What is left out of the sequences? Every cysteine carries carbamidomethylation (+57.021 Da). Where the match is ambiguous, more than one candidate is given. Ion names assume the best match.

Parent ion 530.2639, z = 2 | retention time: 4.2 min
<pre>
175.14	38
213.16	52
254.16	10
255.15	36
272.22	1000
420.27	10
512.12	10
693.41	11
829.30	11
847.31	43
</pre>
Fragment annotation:
y1+: 175.14
y2+ or b3+: 272.22
Best hit: IASDCQLPR - 70%

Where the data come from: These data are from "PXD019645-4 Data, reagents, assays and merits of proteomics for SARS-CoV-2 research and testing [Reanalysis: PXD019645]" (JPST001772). Proteins were proteolysed with trypsin. MS instrument: Orbitrap Fusion Lumos. Expect fragment mass errors of up to 0.5 m/z.